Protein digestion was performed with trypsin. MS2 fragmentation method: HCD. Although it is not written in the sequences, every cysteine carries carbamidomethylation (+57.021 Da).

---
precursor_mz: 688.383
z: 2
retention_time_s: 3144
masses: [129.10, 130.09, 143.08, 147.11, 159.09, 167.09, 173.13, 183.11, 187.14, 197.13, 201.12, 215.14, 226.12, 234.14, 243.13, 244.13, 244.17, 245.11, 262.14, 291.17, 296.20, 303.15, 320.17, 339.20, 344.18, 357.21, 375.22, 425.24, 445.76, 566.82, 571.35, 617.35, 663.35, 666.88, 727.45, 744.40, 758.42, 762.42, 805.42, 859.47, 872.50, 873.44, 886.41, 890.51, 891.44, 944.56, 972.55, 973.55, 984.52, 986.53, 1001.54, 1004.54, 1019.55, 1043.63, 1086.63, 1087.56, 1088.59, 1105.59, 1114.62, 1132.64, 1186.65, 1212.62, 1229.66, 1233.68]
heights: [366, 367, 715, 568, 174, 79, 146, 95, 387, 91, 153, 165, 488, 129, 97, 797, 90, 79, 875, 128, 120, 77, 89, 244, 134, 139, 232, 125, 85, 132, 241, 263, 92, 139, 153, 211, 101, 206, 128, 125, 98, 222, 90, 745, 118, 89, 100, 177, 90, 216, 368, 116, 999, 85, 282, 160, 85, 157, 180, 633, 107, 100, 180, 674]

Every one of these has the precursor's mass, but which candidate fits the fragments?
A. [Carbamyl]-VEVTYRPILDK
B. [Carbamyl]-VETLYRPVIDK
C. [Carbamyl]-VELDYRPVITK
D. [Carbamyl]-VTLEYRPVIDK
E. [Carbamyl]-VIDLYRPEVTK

D fits best. Matching the b and y ions to the spectrum gives 9 for A, 14 for B, 5 for C, 19 for D and 5 for E.

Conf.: 0.99
Fragment annotation: 1019.55 -> y8; 262.14 -> y2; 244.13 -> b2; 890.51 -> y7; 143.08 -> b1; 1233.68 -> y10; 1132.64 -> y9; 147.11 -> y1; 226.12 -> b2-H2O; 187.14 -> internal TL-CO; 1001.54 -> b8; 130.09 -> y1-NH3; 129.10 -> y1-H2O; 1086.63 -> a9; 617.35 -> y10^2; 339.20 -> b3-H2O; 571.35 -> y5; 375.22 -> y3; 1229.66 -> b10; 1114.62 -> b9; 973.55 -> a8; 215.14 -> internal TL; 727.45 -> y6; 357.21 -> b3; 344.18 -> internal TLE; 566.82 -> y9^2; 805.42 -> b6; 425.24 -> internal PVID; 1212.62 -> b10-NH3; 872.50 -> y7-H2O; 243.13 -> internal LE; 197.13 -> internal PV; 984.52 -> b8-NH3; 320.17 -> internal YR; 445.76 -> y7^2; 245.11 -> y2-NH3